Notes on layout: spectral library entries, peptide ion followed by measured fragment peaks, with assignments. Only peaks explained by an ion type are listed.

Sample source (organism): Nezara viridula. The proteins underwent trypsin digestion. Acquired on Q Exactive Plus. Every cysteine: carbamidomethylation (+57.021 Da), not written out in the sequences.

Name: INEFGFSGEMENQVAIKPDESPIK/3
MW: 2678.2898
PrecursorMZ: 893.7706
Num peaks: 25
200.139 65 a2
211.108 251 b2-NH3
226.082 69 NE-H2O internal
228.134 808 b2
244.092 417 NE internal
340.151 87 b3-NH3
357.177 693 b3
357.248 363 y3
391.162 121 NEF internal
444.278 117 y4
448.182 70 NEFG internal
573.325 129 y5
719.891 87 y13++
785.407 999 y7
849.936 210 y15++
913.497 599 y8
942.976 426 y17++
963.425 123 b9-H2O
964.406 126 b9-NH3
986.487 774 y18++
1060.027 322 y19++
1088.527 505 y20++
1097.620 518 y10
1162.075 373 y21++
1196.675 240 y11
ID confidence: 0.99

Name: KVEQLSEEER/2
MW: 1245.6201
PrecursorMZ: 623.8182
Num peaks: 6
86.097 206 imm(L/I)
175.119 246 y1
649.281 423 y5
762.368 218 y6
1019.463 999 y8
1118.530 256 y9
ID confidence: 0.99

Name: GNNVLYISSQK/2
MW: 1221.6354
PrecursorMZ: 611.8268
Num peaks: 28
86.097 999 imm(L/I)
87.056 217 imm(N)
101.071 77 imm(Q)
129.102 232 y1-H2O
130.086 103 y1-NH3
136.075 189 imm(Y)
147.112 213 y1
172.071 304 b2
173.129 85 IS-CO internal
186.124 108 NV-CO internal
201.123 170 IS internal
214.119 42 NV internal
258.120 122 a3
269.089 108 b3-NH3
275.173 81 y2
277.154 45 LY internal
286.113 392 b3
357.185 180 a4
362.202 211 y3
368.158 98 b4-NH3
385.184 134 b4
449.235 362 y4
481.241 48 b5-NH3
498.269 37 b5
562.319 262 y5
725.381 599 y6
838.464 968 y7
937.541 93 y8
ID confidence: 0.99

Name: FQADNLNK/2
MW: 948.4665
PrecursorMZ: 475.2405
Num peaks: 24
84.045 15 imm(Q-NH3)
84.081 43 imm(K-NH3)
86.097 61 imm(L/I)
87.056 32 imm(N)
120.081 999 imm(F)
129.102 139 y1-H2O
130.086 53 y1-NH3
147.113 129 y1
244.129 16 y2-NH3
259.107 84 b2-NH3
261.156 113 y2
276.135 171 b2
301.114 52 ADN internal
343.163 17 DNL internal
374.240 33 y3
392.701 67 y7-H2O++
414.199 20 ADNL internal
488.282 45 y4
576.247 13 b5
603.311 38 y5
657.318 15 y6-NH3
674.347 432 y6
785.378 133 y7-NH3
802.403 46 y7
ID confidence: 0.99

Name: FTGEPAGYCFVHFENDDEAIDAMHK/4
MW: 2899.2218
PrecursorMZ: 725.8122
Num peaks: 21
221.128 999 a2
229.118 118 ID internal
231.112 141 b2-H2O
249.123 716 b2
266.159 81 y2-H2O
284.172 143 y2
288.133 366 b3-H2O
357.684 98 y6++
407.190 144 a4
435.188 257 b4
486.250 299 y4
601.272 574 y5
714.359 426 y6
785.399 322 y7
822.686 965 y21+++
836.357 148 y14++
1039.441 116 y17++
1140.472 97 y19-H2O++
1149.481 342 y19++
1233.528 99 y21++
1258.536 106 y11
ID confidence: 0.99